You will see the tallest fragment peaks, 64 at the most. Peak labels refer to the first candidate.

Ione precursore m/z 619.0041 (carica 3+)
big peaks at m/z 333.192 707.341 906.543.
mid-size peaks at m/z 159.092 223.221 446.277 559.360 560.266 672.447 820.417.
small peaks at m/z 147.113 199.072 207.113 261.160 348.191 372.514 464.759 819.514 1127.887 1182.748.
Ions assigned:
| m/z | ion |
|---|---|
| 707.341 | b6 |
| 333.192 | y2 |
| 906.543 | y7 |
| 559.360 | y4 |
| 446.277 | y3 |
| 820.417 | b7 |
| 159.092 | imm. W |
| 560.266 | b5 |
| 672.447 | y5 |
| 348.191 | int SFL |
| 261.160 | int FI |
| 819.514 | y6 |
| 147.113 | y1 |
Shortlist:
  KTQSDFIESFLLLWK (firm)
Modified residues: none
Elemental formula: C89H135N19O24
Calculated mass: 1853.9927 Da
Bond coverage: 10 of 14
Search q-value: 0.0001
Precursor neutral mass: 1853.990 Da

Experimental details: Biological source: Nitrososphaera viennensis EN76. The sample: strain: EN76; material: cells; treatment: copper limitation (TETA chelator); time: 13 days; extract: TRIzol protein extract. The digesting enzyme was trypsin. Mass spectrometer used: Q Exactive Plus. Multiply charged fragments may be listed at their singly charged m/z, since the data were charge-deconvoluted.